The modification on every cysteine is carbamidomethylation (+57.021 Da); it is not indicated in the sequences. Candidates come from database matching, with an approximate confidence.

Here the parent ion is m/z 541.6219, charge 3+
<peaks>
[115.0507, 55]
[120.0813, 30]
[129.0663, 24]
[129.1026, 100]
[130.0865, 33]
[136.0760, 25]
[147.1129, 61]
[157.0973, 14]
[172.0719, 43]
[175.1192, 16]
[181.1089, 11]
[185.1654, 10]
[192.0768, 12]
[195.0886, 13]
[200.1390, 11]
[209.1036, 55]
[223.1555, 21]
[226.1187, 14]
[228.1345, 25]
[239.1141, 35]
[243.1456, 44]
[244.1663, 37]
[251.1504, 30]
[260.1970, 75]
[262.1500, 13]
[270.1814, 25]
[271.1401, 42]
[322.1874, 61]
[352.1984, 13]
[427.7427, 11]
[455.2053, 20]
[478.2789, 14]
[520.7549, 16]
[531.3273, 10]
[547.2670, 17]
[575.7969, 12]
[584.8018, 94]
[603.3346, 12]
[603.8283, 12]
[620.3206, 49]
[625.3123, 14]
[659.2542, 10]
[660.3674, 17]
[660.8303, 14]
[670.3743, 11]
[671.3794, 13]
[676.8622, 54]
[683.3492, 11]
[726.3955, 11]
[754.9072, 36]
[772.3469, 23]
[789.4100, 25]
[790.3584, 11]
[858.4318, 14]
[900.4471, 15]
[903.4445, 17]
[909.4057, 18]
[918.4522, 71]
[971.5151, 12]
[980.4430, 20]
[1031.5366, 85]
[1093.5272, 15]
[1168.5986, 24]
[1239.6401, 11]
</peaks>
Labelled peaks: 129.1026: y1-H2O, 584.8018: y9^2, 1031.5366: y8, 260.1970: y2, 918.4522: y7, 147.1129: y1, 322.1874: int. LAH, 115.0507: b1, 209.1036: int. AH, 676.8622: y11^2, 620.3206: y10^2, 243.1456: a3, 172.0719: b2, 271.1401: b3, 754.9072: y13^2, 130.0865: y1-NH3, 251.1504: int. HL, 270.1814: int. GVL, 789.4100: y6, 1168.5986: y9, 223.1555: int. HL-CO, 660.3674: y5, 900.4471: y7-H2O, 157.0973: int. GV, 575.7969: y9-H2O^2, 181.1089: int. AH-CO, 726.3955: y12^2, 1239.6401: y10, 531.3273: y4
Candidate sequences:
* (carb)-AGVLAHLEEERDLK - almost certain, 99%
Modified residues: carbamylation on the N-terminus
Monoisotopic mass: 1621.8424 Da
Precursor neutral mass: 1621.844 Da
Order not shown by the fragments: R11-D12

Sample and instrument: The sample is from Homo sapiens. Conditions of this sample: material: lung tissue; clinical group: lung squamous cell carcinoma tumor; method: label-free LC-MS/MS, Q Exactive, basic reversed-phase fractionation; fraction: bRPLC fraction 07. Enzymatic digestion was performed using trypsin. The peptide ions were fragmented by HCD.